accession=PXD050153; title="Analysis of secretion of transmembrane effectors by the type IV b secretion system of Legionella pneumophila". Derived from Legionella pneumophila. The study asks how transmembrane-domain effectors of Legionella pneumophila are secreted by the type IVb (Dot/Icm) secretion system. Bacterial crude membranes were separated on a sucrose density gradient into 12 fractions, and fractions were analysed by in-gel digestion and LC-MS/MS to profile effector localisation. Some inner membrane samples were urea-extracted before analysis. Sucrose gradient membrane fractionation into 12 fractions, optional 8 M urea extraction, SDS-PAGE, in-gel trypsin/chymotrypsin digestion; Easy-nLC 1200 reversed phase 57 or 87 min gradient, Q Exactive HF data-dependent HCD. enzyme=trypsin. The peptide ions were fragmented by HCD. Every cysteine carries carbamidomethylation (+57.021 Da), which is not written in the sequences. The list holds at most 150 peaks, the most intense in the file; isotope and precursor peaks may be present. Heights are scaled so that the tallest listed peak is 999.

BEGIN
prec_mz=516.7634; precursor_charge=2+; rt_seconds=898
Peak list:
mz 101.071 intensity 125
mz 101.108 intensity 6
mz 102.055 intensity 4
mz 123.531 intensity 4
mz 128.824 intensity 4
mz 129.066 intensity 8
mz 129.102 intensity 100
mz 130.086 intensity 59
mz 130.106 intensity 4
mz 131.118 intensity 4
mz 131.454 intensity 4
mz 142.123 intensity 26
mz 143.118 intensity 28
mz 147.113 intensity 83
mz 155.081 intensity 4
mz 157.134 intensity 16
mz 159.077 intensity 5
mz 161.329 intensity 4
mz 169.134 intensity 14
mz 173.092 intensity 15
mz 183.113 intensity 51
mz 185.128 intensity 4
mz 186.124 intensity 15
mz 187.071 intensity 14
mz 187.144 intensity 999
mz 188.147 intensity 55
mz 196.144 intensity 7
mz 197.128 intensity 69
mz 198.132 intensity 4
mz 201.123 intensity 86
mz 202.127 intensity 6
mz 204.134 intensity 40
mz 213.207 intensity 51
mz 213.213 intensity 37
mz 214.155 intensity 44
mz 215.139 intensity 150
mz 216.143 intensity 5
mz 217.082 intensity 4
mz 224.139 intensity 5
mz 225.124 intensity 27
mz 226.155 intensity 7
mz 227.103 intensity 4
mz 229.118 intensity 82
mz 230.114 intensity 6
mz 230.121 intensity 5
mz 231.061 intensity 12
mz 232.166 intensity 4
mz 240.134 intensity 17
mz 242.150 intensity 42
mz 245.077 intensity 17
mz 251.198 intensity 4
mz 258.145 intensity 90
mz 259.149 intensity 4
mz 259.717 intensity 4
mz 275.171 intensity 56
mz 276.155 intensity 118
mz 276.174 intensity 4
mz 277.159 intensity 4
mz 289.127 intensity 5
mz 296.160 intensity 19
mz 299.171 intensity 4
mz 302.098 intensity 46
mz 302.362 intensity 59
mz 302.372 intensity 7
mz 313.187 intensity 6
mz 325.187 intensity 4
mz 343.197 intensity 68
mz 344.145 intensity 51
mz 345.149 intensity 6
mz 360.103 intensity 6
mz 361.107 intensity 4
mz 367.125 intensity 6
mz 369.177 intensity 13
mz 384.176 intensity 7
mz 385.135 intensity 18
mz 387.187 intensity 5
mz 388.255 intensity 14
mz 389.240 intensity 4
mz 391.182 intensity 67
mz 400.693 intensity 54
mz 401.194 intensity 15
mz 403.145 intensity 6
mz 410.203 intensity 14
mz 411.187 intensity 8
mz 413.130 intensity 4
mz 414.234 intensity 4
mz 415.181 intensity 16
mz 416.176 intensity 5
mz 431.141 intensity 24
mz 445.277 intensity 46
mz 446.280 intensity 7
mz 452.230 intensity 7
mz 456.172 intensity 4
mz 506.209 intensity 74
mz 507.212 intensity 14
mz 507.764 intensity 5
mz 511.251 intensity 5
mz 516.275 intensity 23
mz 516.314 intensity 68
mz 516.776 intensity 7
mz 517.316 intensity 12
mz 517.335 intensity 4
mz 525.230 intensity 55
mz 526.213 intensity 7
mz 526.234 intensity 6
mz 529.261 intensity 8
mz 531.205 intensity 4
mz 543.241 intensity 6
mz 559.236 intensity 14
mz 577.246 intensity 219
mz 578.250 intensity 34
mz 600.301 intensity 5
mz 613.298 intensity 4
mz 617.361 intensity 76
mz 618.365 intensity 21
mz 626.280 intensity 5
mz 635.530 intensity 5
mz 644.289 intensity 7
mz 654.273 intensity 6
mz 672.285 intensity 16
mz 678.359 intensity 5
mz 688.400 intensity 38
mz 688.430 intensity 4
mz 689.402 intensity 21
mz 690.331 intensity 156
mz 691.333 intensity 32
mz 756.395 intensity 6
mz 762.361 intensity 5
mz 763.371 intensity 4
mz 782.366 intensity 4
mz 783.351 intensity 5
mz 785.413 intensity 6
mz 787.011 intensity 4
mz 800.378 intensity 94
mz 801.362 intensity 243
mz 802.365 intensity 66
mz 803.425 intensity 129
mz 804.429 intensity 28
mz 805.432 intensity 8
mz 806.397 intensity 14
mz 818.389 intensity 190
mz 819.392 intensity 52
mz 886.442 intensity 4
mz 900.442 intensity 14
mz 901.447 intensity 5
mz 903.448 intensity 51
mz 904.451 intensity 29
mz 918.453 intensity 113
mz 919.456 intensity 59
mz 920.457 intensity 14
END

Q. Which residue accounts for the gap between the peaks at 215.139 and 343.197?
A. The match is glutamine (Q): gap 128.058, residue mass 128.059.

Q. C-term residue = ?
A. Lysine, written K.

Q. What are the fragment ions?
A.
147.113 y1 +K
276.155 y2 +E
391.182 y3 +D
506.209 y4 +D
577.246 y5 +A
289.127 y5^2+
690.331 y6 +I
818.389 y7 +Q
215.139 b2 +TI
343.197 b3 +Q
129.102 y1-H2O
130.086 y1-NH3
258.145 y2-H2O
559.236 y5-H2O
800.378 y7-H2O
801.362 y7-NH3
400.693 y7-H2O^2+
197.128 b2-H2O
325.187 b3-H2O
187.144 a2
507.764 p-H2O^2+
157.134 internal-IA-CO
159.077 internal-AD-CO
185.128 internal-IA
187.071 internal-AD
214.155 internal-IQ-CO
217.082 internal-DE-CO
231.061 internal-DD
242.150 internal-IQ
245.077 internal-DE
302.098 internal-ADD
313.187 internal-QIA
360.103 internal-DDE
415.181 internal-IADD
431.141 internal-ADDE
101.071 immonium Q
101.108 immonium K
102.055 immonium E
130.106 y1-H2O iso1
188.147 a2 iso1
198.132 b2-H2O iso1
216.143 b2 iso1
259.149 y2-H2O iso1
277.159 y2 iso1
401.194 y7-H2O^2+ iso1
507.212 y4 iso1
578.250 y5 iso1
691.333 y6 iso1
802.365 y7-NH3 iso1
819.392 y7 iso1

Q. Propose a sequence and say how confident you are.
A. TIQIADDEK
Chance of being right: 0.99

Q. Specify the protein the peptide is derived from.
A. SPOR domain-containing protein (JBJ86_07560, A0A2S6F6M3), residues 97 to 105 (other genes whose proteins hold it: 3).

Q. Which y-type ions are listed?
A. y1, y2, y3, y4, y5, y6 and y7.

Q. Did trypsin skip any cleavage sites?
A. Missed cleavages: none.

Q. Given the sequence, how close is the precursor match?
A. Error in ppm: -1.2 (calculated m/z 516.7640).